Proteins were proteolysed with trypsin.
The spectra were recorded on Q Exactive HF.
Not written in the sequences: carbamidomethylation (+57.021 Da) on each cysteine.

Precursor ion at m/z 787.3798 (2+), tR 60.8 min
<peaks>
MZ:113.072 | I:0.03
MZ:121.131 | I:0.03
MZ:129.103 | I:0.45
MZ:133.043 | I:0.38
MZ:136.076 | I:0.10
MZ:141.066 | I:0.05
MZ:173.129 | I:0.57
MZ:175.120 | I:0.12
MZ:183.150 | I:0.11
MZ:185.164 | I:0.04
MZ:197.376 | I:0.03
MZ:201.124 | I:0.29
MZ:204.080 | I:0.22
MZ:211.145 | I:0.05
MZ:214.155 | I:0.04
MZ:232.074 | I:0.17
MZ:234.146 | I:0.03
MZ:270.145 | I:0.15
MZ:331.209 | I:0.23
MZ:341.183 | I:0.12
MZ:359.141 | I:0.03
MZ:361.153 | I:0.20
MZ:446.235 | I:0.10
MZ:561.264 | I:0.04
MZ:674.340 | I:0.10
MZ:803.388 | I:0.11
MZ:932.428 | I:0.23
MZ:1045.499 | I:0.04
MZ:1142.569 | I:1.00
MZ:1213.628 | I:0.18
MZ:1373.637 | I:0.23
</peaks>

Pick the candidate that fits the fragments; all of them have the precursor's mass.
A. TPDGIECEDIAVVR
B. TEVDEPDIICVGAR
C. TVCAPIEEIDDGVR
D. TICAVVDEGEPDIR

The answer is TVCAPIEEIDDGVR, option C. Matches (b and y ions) = 1 for A, 1 for B, 11 for C and 1 for D.

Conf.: 0.99
Explained peaks:
mz,ion
133.043,imm C(cam)
173.129,a2+
175.120,y1+
183.150,int(PI-CO)
201.124,b2+
204.080,int(CA-CO)
211.145,int(PI)
232.074,int(CA)
331.209,y3+
361.153,b3+
446.235,y4+
561.264,y5+
674.340,y6+
803.388,y7+
932.428,y8+
1142.569,y10+
1373.637,y12+